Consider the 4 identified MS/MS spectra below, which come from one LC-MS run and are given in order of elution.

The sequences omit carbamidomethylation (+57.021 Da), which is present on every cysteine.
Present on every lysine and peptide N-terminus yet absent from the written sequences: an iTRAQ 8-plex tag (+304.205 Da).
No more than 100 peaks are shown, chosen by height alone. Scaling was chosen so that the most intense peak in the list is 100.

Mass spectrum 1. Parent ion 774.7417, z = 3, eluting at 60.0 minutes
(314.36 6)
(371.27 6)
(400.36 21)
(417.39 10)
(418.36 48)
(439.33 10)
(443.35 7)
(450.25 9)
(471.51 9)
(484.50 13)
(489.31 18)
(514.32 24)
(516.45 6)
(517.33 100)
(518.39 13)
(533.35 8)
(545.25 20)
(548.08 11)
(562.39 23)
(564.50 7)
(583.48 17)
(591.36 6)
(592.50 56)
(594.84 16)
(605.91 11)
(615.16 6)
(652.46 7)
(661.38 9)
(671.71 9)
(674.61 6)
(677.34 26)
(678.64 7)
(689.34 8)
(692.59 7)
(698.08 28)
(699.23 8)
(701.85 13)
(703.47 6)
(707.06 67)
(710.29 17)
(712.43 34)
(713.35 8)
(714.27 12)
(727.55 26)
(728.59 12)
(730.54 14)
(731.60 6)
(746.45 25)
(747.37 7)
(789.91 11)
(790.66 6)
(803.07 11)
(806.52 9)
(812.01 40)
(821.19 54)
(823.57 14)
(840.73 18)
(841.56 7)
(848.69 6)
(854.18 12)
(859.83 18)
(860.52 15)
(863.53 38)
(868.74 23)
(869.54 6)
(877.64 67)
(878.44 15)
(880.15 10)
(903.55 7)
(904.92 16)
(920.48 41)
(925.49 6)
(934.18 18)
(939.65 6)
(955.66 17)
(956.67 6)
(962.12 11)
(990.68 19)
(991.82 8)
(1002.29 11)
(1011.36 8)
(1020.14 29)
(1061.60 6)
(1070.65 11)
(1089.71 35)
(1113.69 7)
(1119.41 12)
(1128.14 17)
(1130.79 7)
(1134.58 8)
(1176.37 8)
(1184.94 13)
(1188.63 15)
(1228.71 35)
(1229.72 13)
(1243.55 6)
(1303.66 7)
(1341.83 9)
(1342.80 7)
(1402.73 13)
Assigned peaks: 400.36 is y3, 418.36 is b1, 489.31 is b2, 514.32 is y4, 652.46 is b9^2, 677.34 is y5, 701.85 is b10^2, 730.54 is b11^2, 806.52 is y6, 823.57 is b13^2, 863.53 is y7, 877.64 is b5, 903.55 is y8-NH3, 904.92 is b14^2, 920.48 is y8, 962.12 is b15^2, 990.68 is b6, 991.82 is b6 13C, 1089.71 is b7, 1134.58 is y10, 1188.63 is b8, 1303.66 is b9, 1402.73 is b10
Proposed peptide: LALCDIVVDVGGEYNPQR
ID confidence: high, 99%
Share of listed intensity explained: 29%
Observed mass: 2321.203 Da

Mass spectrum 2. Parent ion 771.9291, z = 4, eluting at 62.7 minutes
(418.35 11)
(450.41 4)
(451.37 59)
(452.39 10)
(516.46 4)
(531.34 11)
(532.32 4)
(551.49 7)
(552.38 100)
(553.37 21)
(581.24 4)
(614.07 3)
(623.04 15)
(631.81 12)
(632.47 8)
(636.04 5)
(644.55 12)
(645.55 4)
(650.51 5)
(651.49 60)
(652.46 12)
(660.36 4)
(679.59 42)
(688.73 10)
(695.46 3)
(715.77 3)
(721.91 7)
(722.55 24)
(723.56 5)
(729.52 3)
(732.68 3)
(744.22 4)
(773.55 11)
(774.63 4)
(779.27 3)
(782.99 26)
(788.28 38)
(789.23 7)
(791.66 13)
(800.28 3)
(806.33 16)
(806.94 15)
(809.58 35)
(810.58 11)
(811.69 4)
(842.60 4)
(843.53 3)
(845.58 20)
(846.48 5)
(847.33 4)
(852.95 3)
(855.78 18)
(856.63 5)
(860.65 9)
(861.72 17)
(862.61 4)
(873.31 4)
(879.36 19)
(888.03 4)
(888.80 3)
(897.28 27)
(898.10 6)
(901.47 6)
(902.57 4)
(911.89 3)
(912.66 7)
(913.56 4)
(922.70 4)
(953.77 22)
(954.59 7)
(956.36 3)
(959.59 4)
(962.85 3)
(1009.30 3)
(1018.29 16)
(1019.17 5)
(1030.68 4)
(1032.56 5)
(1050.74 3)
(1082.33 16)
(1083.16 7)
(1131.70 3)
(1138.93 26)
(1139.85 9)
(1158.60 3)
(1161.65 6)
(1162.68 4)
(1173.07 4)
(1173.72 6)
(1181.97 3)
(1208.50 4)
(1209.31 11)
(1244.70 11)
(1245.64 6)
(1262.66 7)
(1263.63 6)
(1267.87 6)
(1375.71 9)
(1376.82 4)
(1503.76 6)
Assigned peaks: 418.35 is b1, 451.37 is y1, 452.39 is y1 13C, 531.34 is b2, 532.32 is b2 13C, 552.38 is y2, 553.37 is y2 13C, 644.55 is b3, 645.55 is b3 13C, 651.49 is y3, 652.46 is y3 13C, 722.55 is y4, 723.56 is y4 13C, 788.28 is b12^2, 791.66 is y12^2, 809.58 is y5, 810.58 is y5 13C, 842.60 is b5-H2O, 855.78 is y13^2, 860.65 is b5, 861.72 is b13^2, 897.28 is b14^2, 922.70 is y6, 953.77 is b15^2 or y15-H2O^2, 1018.29 is b16^2 or y16-H2O^2, 1032.56 is b7, 1050.74 is y7, 1082.33 is b17^2, 1138.93 is b18^2, 1161.65 is b8, 1244.70 is b9-H2O, 1245.64 is b9-H2O 13C, 1262.66 is b9, 1263.63 is b9 13C, 1375.71 is b10, 1376.82 is b10 13C
Proposed peptide: LLLESGDETLQAM[+15.9949]ALEQISAVTK
ID confidence: high, 99%
Share of listed intensity explained: 60%
Observed mass: 3083.687 Da

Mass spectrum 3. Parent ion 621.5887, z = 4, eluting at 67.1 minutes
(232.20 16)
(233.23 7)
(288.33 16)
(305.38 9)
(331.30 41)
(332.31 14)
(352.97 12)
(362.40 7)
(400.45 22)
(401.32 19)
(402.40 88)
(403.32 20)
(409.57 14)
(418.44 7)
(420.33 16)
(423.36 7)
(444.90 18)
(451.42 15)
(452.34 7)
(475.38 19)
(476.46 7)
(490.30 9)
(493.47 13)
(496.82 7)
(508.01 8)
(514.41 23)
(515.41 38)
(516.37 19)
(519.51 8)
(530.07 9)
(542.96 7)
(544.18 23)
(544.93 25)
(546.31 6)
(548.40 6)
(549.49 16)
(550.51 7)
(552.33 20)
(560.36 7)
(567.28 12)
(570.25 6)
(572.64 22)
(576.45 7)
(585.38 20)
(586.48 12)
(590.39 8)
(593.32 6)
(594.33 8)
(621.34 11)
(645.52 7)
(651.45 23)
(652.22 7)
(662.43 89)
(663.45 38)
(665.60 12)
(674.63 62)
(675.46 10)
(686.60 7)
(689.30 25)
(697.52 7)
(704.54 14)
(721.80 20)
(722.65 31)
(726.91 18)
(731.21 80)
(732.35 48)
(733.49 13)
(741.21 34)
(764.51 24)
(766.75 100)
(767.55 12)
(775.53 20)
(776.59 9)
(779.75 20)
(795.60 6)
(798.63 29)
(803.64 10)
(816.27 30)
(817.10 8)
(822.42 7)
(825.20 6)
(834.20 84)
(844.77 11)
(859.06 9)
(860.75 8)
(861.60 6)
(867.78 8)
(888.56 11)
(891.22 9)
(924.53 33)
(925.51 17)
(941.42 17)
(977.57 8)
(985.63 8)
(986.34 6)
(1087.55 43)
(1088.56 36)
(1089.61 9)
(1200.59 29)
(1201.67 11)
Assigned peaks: 288.33 is y2, 362.40 is b1, 402.40 is y7^2, 475.38 is b2, 476.46 is b2 13C, 514.41 is y4, 585.38 is y5, 704.54 is b4, 741.21 is y14^2, 798.63 is y15^2, 803.64 is y7, 834.20 is y16^2, 888.56 is b6, 977.57 is y9
Proposed peptide: GIQTLADPGSFDSSAFALLLR
ID confidence: high, 99%
Share of listed intensity explained: 19%
Observed mass: 2482.326 Da

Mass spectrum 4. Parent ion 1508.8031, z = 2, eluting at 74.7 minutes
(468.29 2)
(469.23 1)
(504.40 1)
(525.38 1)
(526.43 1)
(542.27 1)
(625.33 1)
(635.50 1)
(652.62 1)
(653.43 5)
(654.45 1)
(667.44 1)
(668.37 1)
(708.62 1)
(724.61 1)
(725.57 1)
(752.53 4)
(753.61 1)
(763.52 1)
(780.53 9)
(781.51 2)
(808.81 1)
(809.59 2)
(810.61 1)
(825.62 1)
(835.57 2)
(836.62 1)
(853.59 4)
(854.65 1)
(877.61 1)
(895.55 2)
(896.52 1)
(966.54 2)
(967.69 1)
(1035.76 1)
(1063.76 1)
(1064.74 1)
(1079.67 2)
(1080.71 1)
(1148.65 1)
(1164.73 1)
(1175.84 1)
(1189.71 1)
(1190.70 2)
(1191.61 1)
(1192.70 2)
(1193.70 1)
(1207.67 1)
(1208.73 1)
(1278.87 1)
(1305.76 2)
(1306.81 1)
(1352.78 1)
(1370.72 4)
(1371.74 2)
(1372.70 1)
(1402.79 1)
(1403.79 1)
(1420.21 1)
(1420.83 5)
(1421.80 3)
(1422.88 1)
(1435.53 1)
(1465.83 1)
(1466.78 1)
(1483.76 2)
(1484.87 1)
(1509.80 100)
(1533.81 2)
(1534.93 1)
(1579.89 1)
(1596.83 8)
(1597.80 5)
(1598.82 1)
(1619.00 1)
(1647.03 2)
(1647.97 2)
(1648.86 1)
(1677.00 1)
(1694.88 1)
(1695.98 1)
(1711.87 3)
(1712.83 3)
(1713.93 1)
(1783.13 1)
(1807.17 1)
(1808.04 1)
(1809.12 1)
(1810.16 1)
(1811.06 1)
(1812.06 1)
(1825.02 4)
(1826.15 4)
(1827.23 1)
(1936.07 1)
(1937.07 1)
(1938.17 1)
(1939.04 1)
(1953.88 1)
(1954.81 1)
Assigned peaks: 468.29 is b1, 469.23 is b1 13C, 504.40 is y5, 525.38 is b2, 526.43 is b2 13C, 635.50 is b3-H2O, 653.43 is b3, 654.45 is b3 13C, 667.44 is y6, 668.37 is y6 13C, 752.53 is b4, 753.61 is b4 13C, 763.52 is y7-NH3, 780.53 is y7, 781.51 is y7 13C, 825.62 is a5, 835.57 is b5-H2O, 836.62 is b5-H2O 13C, 853.59 is b5, 854.65 is b5 13C, 895.55 is y8, 896.52 is y8 13C, 966.54 is y9, 967.69 is y9 13C, 1035.76 is a7, 1063.76 is b7, 1064.74 is b7 13C, 1079.67 is y10, 1080.71 is y10 13C, 1164.73 is a8, 1175.84 is b8-NH3, 1189.71 is y11-H2O, 1190.70 is y11-NH3, 1191.61 is y11-NH3 13C, 1192.70 is b8, 1193.70 is b8 13C, 1207.67 is y11, 1208.73 is y11 13C, 1305.76 is b9, 1306.81 is b9 13C, 1352.78 is y12-H2O, 1370.72 is y12, 1371.74 is y12 13C, 1402.79 is b10-H2O, 1420.83 is b10, 1421.80 is b10 13C, 1465.83 is y13-H2O, 1466.78 is y13-NH3, 1483.76 is y13, 1484.87 is y13 13C, 1533.81 is b11, 1534.93 is b11 13C, 1579.89 is y14-NH3, 1596.83 is y14, 1597.80 is y14 13C, 1619.00 is a12, 1647.03 is b12, 1647.97 is b12 13C, 1694.88 is y15-NH3, 1695.98 is y15-NH3 13C, 1711.87 is y15, 1712.83 is y15 13C, 1808.04 is y16-NH3, 1809.12 is y16-NH3 13C, 1810.16 is b13, 1811.06 is b13 13C, 1825.02 is y16, 1826.15 is y16 13C, 1936.07 is y17-H2O, 1937.07 is y17-NH3, 1938.17 is b14, 1939.04 is b14 13C
Proposed peptide: YGQVTPLEIDILYQLADLYNASGR
ID confidence: high, 99%
Share of listed intensity explained: 50%
Observed mass: 3015.592 Da

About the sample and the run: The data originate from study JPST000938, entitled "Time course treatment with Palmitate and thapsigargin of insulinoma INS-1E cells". Species of origin: Rattus rattus. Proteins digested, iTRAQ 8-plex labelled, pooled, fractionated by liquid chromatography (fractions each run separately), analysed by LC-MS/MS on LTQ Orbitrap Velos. Sample conditions: material: INS-1E insulinoma cells; strain: INS-1E. The enzyme used for digestion was trypsin. Measured on LTQ Orbitrap Velos (CID). Fragment tolerance: 0.5 m/z.